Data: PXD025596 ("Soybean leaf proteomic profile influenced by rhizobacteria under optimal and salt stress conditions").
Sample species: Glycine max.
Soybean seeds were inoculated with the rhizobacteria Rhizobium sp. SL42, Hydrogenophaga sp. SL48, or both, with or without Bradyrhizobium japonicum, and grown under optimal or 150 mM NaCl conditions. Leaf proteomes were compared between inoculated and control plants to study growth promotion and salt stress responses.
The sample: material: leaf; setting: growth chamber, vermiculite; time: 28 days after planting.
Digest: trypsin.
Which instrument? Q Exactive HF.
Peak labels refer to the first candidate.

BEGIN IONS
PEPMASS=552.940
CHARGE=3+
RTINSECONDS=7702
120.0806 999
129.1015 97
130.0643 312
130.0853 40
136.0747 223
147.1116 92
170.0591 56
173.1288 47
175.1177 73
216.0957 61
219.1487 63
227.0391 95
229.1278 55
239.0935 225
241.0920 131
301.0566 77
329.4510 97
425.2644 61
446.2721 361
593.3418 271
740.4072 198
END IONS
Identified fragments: {"175.1177": "y(1)", "446.2721": "y(4)", "593.3418": "y(5)", "740.4072": "y(6)", "216.0957": "b(2)", "229.1278": "y(2)-NH3", "120.0806": "imm(F)"}
Matches:
- TNMNVEEVFFSIAR | strong, 90%
Theoretical neutral mass: 1655.7977 Da; Matched intensity: 56%; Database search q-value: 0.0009; Measured neutral mass: 1655.798 Da; Order taken from the database: T1-N2, M3-V8, S11-A13